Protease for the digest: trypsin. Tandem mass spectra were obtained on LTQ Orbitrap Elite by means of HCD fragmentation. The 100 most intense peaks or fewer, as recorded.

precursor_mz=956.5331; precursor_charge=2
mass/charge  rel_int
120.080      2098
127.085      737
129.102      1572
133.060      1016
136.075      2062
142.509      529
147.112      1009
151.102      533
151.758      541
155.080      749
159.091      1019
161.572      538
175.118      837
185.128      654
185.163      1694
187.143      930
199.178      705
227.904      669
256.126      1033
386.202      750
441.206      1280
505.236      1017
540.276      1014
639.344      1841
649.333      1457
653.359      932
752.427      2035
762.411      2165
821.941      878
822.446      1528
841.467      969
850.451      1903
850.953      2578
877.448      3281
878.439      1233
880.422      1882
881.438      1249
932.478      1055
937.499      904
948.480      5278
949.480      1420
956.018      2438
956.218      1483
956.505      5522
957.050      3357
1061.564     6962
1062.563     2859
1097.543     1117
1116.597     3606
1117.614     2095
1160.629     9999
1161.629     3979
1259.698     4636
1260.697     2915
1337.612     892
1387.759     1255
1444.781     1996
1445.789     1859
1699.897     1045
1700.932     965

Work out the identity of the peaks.
147.112: y1 +K, 649.333: y6, 762.411: y7 +I, 877.448: y8 +D, 948.480: y9 +A, 1061.564: y10 +L, 1160.629: y11 +V, 1259.698: y12 +V, 1387.759: y13 +Q, 1444.781: y14 +G, 821.941: y16^2+ +PT, 1699.897: y17 +G, 850.451: y17^2+, 653.359: b7, 752.427: b8 +V, 129.102: y1-H2O, 185.163: a2, 127.085: internal-GP-CO, 155.080: internal-GP, 185.128: internal-LA, 256.126: internal-GPT, 386.202: internal-TGQV, 822.446: y16^2+ isotope, 850.953: y17^2+ isotope, 949.480: y9 isotope, 1062.563: y10 isotope, 1161.629: y11 isotope, 1260.697: y12 isotope, 1445.789: y14 isotope

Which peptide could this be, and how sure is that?
LVGPTGQVVLADINGSMLK, 0.99

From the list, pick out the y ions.
y1, y6, y7, y8, y9, y10, y11, y12, y13, y14, y16 and y17.

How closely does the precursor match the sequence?
The mass error is +0.9 ppm, as the calculated m/z is 956.5322.

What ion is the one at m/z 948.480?
What appears at m/z 948.480 is y9, namely the last 9 residues (ADINGSMLK), charge 1+.